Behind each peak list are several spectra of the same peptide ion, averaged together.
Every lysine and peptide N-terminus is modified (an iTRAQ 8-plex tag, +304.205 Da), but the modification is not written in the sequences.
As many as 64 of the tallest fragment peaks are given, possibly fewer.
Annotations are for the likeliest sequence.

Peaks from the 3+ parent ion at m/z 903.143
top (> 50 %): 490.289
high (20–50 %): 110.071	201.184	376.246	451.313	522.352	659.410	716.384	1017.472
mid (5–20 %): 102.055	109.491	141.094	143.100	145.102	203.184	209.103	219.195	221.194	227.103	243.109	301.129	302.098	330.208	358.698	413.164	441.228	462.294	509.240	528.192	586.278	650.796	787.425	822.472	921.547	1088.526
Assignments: b2 at 490.289, b1 at 376.246, y2 at 522.352, imm(H) at 110.071, y1 at 451.313, b4 at 716.384, y3 at 659.410, b7 at 1017.472, PEADD internal at 528.192, b5 at 787.425, y4 at 822.472, PE internal at 227.103, y3^2+ at 330.208, YH internal at 301.129, HA internal at 209.103, PEAD internal at 413.164, a2 at 462.294, imm(E) at 102.055, ADD internal at 302.098, AGN internal at 243.109, y5 at 921.547
Possible peptides:
1. ANPEADDATEIAGNIVYHAK (99%)
Elemental formula: C104[13C]14H187N31[15N]2O39; Calculated monoisotopic mass: 2706.4074 Da; Explained intensity: 75%; Cleavages seen: 10 of 19; Organism: Arabidopsis thaliana; Order not fixed by the main ion series: P3-E4, A8-I15

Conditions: The sample derives from Arabidopsis thaliana. The technique used to fragment the peptides was HCD.